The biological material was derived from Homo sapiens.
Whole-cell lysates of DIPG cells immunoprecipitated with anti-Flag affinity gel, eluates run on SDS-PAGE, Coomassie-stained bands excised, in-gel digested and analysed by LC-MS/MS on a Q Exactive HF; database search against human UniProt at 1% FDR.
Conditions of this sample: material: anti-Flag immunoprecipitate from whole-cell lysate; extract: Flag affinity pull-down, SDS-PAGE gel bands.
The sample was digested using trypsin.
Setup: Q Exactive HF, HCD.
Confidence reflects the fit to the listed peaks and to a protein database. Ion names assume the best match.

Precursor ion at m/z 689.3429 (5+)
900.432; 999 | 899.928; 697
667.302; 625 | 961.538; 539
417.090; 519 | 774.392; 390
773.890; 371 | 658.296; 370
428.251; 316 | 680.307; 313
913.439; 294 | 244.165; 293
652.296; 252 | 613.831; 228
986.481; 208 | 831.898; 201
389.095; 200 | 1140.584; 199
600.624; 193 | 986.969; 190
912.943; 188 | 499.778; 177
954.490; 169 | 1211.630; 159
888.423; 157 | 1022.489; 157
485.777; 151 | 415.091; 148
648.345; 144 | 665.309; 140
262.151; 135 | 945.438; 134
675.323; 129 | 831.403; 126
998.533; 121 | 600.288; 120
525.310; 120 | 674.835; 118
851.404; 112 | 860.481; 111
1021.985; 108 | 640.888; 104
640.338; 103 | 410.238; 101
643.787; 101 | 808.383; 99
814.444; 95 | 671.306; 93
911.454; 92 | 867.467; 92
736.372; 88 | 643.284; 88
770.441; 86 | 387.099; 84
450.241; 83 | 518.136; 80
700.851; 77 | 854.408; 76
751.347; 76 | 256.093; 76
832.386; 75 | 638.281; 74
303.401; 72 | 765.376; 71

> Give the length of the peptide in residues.
A total of 30 residues.

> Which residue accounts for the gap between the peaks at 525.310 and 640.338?
Measured gap 115.028 versus residue mass 115.027: a match to aspartate (D).

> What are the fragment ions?
525.310 (y4), 640.338 (y5 +D), 867.467 (y8 +GGL), 954.490 (y9 +S), 1140.584 (y10 +W), 1211.630 (y11 +A), 674.835 (y12^2 +H), 773.890 (y14^2 +PT), 831.403 (y15^2 +D), 912.943 (y16^2 +Y), 986.481 (y17^2 +F), 1021.985 (y18^2 +A), 450.241 (b8^2), 998.533 (b9 +V), 499.778 (b9^2), 613.831 (b11^2 +LD), 700.851 (b12^2 +C[Propionamide]), 736.372 (b13^2 +A), 665.309 (b17^3), 765.376 (y14-NH3^2), 774.392 (y14^2+i), 831.898 (y15^2+i), 913.439 (y16^2+i), 1022.489 (y18^2+i)

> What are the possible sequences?
- LKYQHTGAVLDC[Propionamide]AFYDPTHAWSGGLDHQLK (confidence 0.99)

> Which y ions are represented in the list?
y4, y5, y8, y9, y10, y11, y12, y14, y15, y16, y17 and y18.

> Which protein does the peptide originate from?
Mitotic checkpoint protein BUB3 (BUB3, O43684), residues 51 to 80.

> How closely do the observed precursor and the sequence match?
We calculate m/z 689.3386, so the error is +6.3 ppm.